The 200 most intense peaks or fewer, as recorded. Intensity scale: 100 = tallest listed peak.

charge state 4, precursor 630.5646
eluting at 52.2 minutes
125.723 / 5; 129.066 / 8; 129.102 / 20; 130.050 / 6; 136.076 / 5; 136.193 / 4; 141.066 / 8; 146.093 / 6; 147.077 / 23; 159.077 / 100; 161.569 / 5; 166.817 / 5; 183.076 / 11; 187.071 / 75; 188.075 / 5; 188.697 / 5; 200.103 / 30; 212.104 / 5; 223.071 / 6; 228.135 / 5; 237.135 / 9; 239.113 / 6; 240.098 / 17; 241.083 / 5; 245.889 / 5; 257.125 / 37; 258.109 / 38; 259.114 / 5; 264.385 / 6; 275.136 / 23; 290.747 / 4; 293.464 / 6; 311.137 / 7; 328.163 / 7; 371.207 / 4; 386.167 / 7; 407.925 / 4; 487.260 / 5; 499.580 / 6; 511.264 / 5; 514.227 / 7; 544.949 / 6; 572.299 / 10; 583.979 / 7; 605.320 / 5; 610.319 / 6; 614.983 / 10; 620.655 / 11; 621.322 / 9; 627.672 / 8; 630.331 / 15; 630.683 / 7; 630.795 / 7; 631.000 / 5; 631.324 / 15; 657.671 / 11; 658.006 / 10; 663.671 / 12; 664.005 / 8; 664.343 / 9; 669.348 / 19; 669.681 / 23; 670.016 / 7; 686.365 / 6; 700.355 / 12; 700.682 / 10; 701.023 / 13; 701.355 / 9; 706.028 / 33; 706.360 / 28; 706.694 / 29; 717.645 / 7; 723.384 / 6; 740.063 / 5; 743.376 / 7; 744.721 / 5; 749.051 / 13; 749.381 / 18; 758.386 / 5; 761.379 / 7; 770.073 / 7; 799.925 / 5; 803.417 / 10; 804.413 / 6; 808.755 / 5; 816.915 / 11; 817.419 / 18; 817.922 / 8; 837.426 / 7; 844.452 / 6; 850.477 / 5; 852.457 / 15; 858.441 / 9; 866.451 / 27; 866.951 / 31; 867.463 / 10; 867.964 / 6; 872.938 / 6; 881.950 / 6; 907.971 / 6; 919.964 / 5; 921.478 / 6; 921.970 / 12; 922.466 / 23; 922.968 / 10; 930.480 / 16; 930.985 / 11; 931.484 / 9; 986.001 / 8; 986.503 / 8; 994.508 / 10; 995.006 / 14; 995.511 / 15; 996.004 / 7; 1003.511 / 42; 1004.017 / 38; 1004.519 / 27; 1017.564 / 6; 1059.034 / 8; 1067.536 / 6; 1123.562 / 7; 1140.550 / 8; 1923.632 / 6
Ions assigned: 147.077 = y1 +Q; 275.136 = y2 +Q; 511.264 = y4 +HV; 1003.511 = y18++; 669.348 = y18+++; 1067.536 = y19++ +Q; 187.071 = b2 +DA; 258.109 = b3 +A; 386.167 = b4 +Q; 514.227 = b5 +Q; 749.051 = b21+++; 129.066 = y1-H2O; 130.050 = y1-NH3; 257.125 = y2-H2O; 610.319 = y11-H2O++; 837.426 = y15-NH3++; 994.508 = y18-H2O++; 995.006 = y18-NH3++; 1059.034 = y19-NH3++; 240.098 = b3-H2O; 159.077 = a2; 328.163 = internal-AQQ; 188.075 = b2 isotope; 259.114 = b3 isotope; 669.681 = y18+++ isotope; 670.016 = y18+++ 2nd isotope; 749.381 = b21+++ isotope; 995.511 = y18-NH3++ isotope; 1004.017 = y18++ isotope; 1004.519 = y18++ 2nd isotope
Candidates, best first:
- DAAQQPAFRPAENGAEKLNHVQQ (90%)
Mods: none
Share of listed intensity explained: 41%
Cleavages seen: 7 of 22
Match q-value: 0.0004
Protein: Kinesin-like protein KIF20B isoform X1 (LOC113499871, A0A7E5W7P1)
Measured neutral mass: 2518.229 Da
Order taken from the database: D1-A2, P6-N19, H20-V21

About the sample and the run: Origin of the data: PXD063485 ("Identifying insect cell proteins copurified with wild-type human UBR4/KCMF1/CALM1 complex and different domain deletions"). Organism of origin: Trichoplusia ni. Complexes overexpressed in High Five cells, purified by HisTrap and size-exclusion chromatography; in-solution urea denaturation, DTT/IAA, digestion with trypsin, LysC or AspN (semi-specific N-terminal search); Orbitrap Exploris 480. Recorded for this sample: strain: High Five cells; material: purified recombinant human UBR4/KCMF1/CALM1 complex with copurified insect proteins; extract: HisTrap affinity and size-exclusion purification. The peptides come from proteins digested with Asp-N. MS instrument: Orbitrap Exploris 480 | fragmentation: HCD.